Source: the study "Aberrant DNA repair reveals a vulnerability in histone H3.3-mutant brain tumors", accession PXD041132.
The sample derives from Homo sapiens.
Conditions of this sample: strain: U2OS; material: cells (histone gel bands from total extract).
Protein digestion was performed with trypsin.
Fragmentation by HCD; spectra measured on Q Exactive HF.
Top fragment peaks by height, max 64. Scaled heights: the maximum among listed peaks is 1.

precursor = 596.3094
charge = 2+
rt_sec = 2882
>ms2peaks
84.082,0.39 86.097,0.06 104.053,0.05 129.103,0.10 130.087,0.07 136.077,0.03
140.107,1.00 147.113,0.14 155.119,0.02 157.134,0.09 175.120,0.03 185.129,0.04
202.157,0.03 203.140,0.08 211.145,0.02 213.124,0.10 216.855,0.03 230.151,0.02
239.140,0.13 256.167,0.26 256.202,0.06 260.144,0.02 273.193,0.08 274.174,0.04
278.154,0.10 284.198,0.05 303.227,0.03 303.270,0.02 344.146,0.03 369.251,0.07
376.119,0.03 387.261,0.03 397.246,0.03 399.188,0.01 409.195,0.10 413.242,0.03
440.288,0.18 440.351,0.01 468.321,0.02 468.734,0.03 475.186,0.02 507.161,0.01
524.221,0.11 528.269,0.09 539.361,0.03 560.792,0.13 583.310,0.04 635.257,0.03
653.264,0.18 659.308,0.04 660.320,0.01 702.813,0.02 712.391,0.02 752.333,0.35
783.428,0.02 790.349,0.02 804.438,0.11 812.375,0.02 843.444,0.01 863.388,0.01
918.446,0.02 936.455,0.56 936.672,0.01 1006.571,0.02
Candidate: AK[+56.0262]K[+56.0262]VEDMMK
Chance of being right: 90%
PTMs: propionylation on K2 and propionylation on K3 | Formula: C51H90N12O16S2 | Calculated monoisotopic mass: 1190.6039 Da | Share of listed intensity explained: 62% | Cleavages seen: 8 of 8 | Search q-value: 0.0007 | Taxon: Homo sapiens | Observed mass: 1190.604 Da
Ion assignments: 147.11 (y1), 278.15 (y2), 409.20 (y3), 524.22 (y4), 653.26 (y5), 752.33 (y6), 936.46 (y7), 468.73 (y7^2), 560.79 (y8^2), 256.17 (b2), 440.29 (b3), 539.36 (b4), 783.43 (b6), 129.10 (y1-H2O), 130.09 (y1-NH3), 260.14 (y2-H2O), 635.26 (y5-H2O), 918.45 (y7-H2O), 239.14 (b2-NH3), 256.20 (int K[+56.0262]V-CO), 284.20 (int K[+56.0262]V), 344.15 (int VED), 369.25 (int K[+56.0262]K[+56.0262]), 376.12 (int EDM), 413.24 (int K[+56.0262]VE), 468.32 (int K[+56.0262]K[+56.0262]V), 475.19 (int VEDM), 507.16 (int EDMM), 528.27 (int K[+56.0262]VED), 84.08 (imm. K-NH3), 104.05 (imm. M)